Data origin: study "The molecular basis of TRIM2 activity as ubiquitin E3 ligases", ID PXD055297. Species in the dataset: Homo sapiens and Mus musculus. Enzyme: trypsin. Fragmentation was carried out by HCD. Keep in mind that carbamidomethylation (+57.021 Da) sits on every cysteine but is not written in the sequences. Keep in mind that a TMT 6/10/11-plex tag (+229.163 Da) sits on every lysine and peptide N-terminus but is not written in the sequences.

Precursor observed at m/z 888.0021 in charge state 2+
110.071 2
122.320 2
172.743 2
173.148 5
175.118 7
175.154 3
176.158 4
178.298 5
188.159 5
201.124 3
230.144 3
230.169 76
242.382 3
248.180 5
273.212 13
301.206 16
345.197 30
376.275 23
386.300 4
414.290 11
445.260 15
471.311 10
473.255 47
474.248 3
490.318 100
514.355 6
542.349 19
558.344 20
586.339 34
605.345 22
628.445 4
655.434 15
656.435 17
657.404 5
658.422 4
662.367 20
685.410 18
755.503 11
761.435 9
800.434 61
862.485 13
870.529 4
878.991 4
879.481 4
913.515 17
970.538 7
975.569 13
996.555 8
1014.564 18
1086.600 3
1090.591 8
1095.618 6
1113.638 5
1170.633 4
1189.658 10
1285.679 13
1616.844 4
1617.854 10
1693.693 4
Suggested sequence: DQIVDLTVGN(+0.98)NK 0.99
Mods: deamidation on N10
Elemental formula: C71[13C]8H133N17[15N]2O26
Precursor mass error: +1.0 ppm
Bonds covered: 11 of 11
Protein match: Keratin, type I cytoskeletal 9 (KRT9, P35527)
Species: Homo sapiens
Assignments: {"internal-TV": 201.124, "whole tag": 230.169, "b1": 345.197, "y1": 376.275, "a2": 445.260, "b2": 473.255, "y2": 490.318, "a3": 558.344, "b3": 586.339, "y3": 605.345, "y4": 662.367, "b4": 685.410, "y5": 761.435, "b5": 800.434, "y6": 862.485, "precursor-H2O^2": 878.991, "precursor-NH3^2": 879.481, "b6": 913.515, "y7": 975.569, "b7-H2O": 996.555, "b7": 1014.564, "y8": 1090.591, "b8-H2O": 1095.618, "b8": 1113.638, "y9": 1189.658, "b10": 1285.679}